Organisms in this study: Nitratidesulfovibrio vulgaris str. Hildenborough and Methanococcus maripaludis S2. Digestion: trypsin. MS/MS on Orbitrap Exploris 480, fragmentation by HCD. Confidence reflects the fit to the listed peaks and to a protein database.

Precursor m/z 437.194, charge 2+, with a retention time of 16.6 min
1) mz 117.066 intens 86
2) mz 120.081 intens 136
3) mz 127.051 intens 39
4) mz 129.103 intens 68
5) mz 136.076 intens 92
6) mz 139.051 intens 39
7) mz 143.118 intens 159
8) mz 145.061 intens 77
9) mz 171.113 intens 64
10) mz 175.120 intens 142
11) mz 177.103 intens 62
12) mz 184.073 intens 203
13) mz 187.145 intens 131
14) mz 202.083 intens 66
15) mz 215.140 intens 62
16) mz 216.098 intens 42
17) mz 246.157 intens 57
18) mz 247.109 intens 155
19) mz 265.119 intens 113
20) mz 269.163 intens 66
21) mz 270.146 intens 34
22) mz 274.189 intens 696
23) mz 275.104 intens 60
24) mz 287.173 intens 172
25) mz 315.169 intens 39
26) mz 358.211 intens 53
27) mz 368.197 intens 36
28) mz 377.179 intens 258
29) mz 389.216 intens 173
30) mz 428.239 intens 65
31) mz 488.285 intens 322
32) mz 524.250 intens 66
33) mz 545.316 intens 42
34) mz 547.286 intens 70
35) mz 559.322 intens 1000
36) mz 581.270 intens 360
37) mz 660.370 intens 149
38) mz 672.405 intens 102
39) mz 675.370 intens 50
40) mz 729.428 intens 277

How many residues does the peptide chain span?
Length: 7 residues.

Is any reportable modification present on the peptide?
No, nothing to report.

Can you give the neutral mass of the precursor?
Mass (neutral) 872.373 Da, computed as (m/z − 1.00728) × 2.

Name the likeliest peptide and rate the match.
EYGFSDR - confident, 99%

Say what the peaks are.
120.081  imm F
136.076  imm Y
175.120  y1
265.119  a2
275.104  b2-H2O
377.179  y3
524.250  y4
581.270  y5
Looks chimeric with: GSGLAVDVR (2+), giving b2 145.061, b3 202.083, y2 274.189, b4 315.169, y3 389.216, y4 488.285, y5 559.322, y6 672.405, y7 729.428